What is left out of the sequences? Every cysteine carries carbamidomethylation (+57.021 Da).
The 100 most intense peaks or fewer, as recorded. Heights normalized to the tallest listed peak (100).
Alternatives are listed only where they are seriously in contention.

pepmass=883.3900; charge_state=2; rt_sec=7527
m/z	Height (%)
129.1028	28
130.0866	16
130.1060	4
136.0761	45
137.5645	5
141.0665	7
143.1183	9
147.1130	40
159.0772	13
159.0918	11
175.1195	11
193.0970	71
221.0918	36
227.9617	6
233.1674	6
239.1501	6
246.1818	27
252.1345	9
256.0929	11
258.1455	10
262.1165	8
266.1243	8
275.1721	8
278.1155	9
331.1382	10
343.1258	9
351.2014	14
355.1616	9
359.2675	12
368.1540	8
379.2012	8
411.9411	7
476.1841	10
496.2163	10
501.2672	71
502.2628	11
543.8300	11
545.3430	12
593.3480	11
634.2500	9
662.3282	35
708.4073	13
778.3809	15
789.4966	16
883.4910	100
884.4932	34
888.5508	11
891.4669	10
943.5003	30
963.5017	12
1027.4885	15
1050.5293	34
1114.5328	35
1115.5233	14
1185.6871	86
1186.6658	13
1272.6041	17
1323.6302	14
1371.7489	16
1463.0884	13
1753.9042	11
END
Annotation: 147.1130 y1, 246.1818 y2, 359.2675 y3, 545.3430 y4, 708.4073 y5, 1027.4885 y8, 1114.5328 y9, 1272.6041 y11, 221.0918 b2, 278.1155 b3, 129.1028 y1-H2O, 130.0866 y1-NH3, 963.5017 y8-CH4SO, 1050.5293 y9-CH4SO, 1323.6302 y12-CH4SO, 476.1841 b5-H2O, 634.2500 b7-H2O, 193.0970 a2, 136.0761 immonium Y, 159.0918 immonium W, 130.1060 y1-H2O isotope
Rank 1: GYGTDSASGM[Oxidation]DYWIVK
Match probability: 0.99
Monoisotopic mass: 1764.7665 Da
Matched intensity: 40%
Backbone bonds with an ion: 10 of 15
Protein: Dipeptidyl peptidase 1 (CTSC, P53634)
Protein's organism: Homo sapiens
Neutral mass: 1764.765 Da
Residues the ladder does not order: G1-Y2, T4-D5, S6-A7, G9-D11

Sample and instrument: Organism: Homo sapiens. Spectra were acquired by HCD fragmentation.